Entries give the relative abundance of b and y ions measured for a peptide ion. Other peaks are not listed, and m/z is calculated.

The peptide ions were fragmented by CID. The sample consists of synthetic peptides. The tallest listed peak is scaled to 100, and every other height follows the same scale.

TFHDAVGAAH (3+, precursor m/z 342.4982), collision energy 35
156.08	8 = y1
178.09	11 = y4^2
227.11	14 = y2
249.12	1 = b2
251.11	6 = b4^2
263.14	1 = y6^2
286.63	15 = b5^2
298.15	6 = y3
320.66	4 = y7^2
336.16	20 = b6^2
355.17	100 = y4
364.67	1 = b7^2
386.18	3 = b3
389.19	7 = y8^2
400.19	1 = b8^2
435.71	2 = b9^2
454.24	11 = y5
462.72	13 = y9^2
501.21	2 = b4
525.28	2 = y6
572.25	17 = b5
671.31	5 = b6

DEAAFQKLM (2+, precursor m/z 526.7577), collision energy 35
150.06	6 = y1
245.08	26 = b2
263.14	22 = y2
316.11	29 = b3
333.69	2 = y5^2
369.20	2 = y6^2
387.15	30 = b4
391.24	17 = y3
395.69	17 = b7^2
404.72	6 = y7^2
452.23	48 = b8^2
469.24	1 = y8^2
519.30	21 = y4
534.22	5 = b5
662.28	14 = b6
666.36	49 = y5
737.40	23 = y6
790.37	36 = b7
808.44	23 = y7
903.46	100 = b8

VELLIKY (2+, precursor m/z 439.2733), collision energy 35
182.08	55 = y1
229.12	55 = b2
268.68	1 = y4^2
310.18	15 = y2
325.22	4 = y5^2
342.20	19 = b3
348.74	16 = b6^2
389.74	1 = y6^2
423.26	22 = y3
455.29	12 = b4
536.34	23 = y4
568.37	49 = b5
649.43	100 = y5
696.47	58 = b6
778.47	7 = y6

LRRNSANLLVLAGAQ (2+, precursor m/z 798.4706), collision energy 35
275.14	2 = y3
346.17	3 = y4
406.73	4 = b7^2
426.29	7 = b3
459.26	9 = y5
463.27	7 = b8^2
519.81	24 = b9^2
540.34	5 = b4
558.32	4 = y6
569.35	37 = b10^2
625.89	31 = b11^2
627.37	4 = b5
661.41	31 = b12^2
663.88	2 = y13^2
671.41	4 = y7
689.92	55 = b13^2
698.41	8 = b6
725.44	100 = b14^2
741.93	9 = y14^2
784.49	5 = y8
812.45	5 = b7
925.53	6 = b8
969.57	1 = y10
1038.62	4 = b9
1137.69	3 = b10
1321.81	2 = b12
1326.75	6 = y13
1449.86	6 = b14

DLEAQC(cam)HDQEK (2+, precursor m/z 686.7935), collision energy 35
229.12	11 = b2
276.16	8 = y2
358.16	17 = b3
404.21	13 = y3
408.67	3 = y6^2
427.68	5 = b7^2
429.20	23 = b4
472.70	7 = y7^2
485.19	11 = b8^2
508.22	42 = y8^2
519.24	18 = y4
549.22	8 = b9^2
557.26	18 = b5
572.74	48 = y9^2
613.74	36 = b10^2
629.28	100 = y10^2
656.30	35 = y5
717.29	11 = b6
816.33	52 = y6
854.35	21 = b7
944.39	25 = y7
969.37	27 = b8
1015.43	30 = y8
1097.43	18 = b9
1144.47	16 = y9
1226.47	29 = b10